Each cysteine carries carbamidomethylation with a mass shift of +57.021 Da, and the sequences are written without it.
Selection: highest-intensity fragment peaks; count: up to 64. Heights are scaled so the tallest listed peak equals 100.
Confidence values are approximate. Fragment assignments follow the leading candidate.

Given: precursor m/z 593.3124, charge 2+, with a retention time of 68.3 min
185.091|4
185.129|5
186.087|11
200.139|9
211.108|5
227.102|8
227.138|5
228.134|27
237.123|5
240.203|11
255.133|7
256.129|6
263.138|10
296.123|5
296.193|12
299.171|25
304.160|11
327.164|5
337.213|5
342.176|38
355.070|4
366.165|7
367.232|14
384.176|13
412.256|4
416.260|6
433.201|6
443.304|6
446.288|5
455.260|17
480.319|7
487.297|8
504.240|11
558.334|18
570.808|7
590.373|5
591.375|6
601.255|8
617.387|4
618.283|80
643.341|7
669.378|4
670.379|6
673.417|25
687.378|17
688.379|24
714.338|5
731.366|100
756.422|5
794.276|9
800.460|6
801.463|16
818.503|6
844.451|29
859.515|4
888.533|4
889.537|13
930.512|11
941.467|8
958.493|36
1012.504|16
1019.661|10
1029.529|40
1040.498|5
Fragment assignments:
* 304.160 = y2
* 433.201 = y3
* 504.240 = y4
* 618.283 = y5
* 731.366 = y6
* 844.451 = y7
* 958.493 = y8
* 1029.529 = y9
* 228.134 = b2
* 342.176 = b3
* 455.260 = b4
* 601.255 = y5-NH3
* 714.338 = y6-NH3
* 941.467 = y8-NH3
* 1012.504 = y9-NH3
* 200.139 = a2
* 186.087 = AN internal
* 299.171 = ANL internal
* 412.256 = ANLI internal
Putative peptide: (carb)-LANLINAEER
Match confidence: almost certain
Elemental formula: C49H84N16O18 | From protein: DNA mismatch repair protein Msh6 (MSH6, P52701) | Location: 1015-1024 | Organism: Homo sapiens | Residues the ladder does not order: E9-R10

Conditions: The sample analysed here came from Homo sapiens. Sample details: strain: BT-474; material: cultured breast cancer cells; extract: full proteome, hydrophilic strong anion exchange fractionation; fraction: 10. The proteins had been digested by trypsin. Fragmentation by HCD.